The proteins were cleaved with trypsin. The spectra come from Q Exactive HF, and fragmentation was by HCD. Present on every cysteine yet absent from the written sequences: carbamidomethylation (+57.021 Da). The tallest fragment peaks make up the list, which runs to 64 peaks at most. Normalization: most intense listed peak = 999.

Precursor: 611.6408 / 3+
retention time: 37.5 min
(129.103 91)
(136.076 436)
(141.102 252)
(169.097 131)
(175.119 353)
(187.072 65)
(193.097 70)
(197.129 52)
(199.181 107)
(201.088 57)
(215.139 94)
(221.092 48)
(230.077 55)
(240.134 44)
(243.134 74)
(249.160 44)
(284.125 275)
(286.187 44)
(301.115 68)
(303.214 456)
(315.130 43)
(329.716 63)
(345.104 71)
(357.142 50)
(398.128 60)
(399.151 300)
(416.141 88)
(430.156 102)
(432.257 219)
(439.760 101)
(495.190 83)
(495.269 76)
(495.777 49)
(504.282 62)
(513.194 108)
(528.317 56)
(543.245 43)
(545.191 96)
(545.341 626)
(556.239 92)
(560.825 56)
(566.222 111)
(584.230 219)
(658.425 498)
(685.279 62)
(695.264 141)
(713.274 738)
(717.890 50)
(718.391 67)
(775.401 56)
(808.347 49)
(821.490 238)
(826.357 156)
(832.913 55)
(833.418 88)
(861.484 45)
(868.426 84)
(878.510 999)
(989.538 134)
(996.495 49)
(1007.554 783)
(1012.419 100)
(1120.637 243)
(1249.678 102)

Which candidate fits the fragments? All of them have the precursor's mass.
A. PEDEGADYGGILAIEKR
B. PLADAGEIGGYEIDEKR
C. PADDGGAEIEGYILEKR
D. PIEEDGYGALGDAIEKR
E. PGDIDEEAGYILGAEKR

The answer is C. Matches (b and y ions) = 5 for A, 4 for B, 26 for C, 6 for D and 4 for E.

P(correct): 99%
Explained peaks: 136.076 is immonium Y, 141.102 is a2, 169.097 is b2, 175.119 is y1, 187.072 is internal AD, 193.097 is internal GY-CO, 201.088 is internal AE, 215.139 is internal EI-CO, 221.092 is internal GY, 230.077 is internal DGG, 243.134 is internal EI, 284.125 is b3, 286.187 is y2-NH3, 301.115 is internal DGGA, 303.214 is y2, 315.130 is internal GGAE, 329.716 is y5++, 345.104 is internal DDGG, 399.151 is b4, 432.257 is y3, 439.760 is y7++, 504.282 is y8++, 513.194 is b6, 528.317 is y4-NH3, 545.341 is y4, 556.239 is a7, 560.825 is y9++, 566.222 is b7-H2O, 584.230 is b7, 658.425 is y5, 685.279 is a8, 695.264 is b8-H2O, 713.274 is b8, 717.890 is y13++, 718.391 is y13++ iso1, 775.401 is y14++, 808.347 is b9-H2O, 821.490 is y6, 826.357 is b9, 832.913 is y15++, 833.418 is y15++ iso1, 861.484 is y7-NH3, 868.426 is y16++, 878.510 is y7, 989.538 is y8-H2O, 1007.554 is y8, 1012.419 is b11, 1120.637 is y9, 1249.678 is y10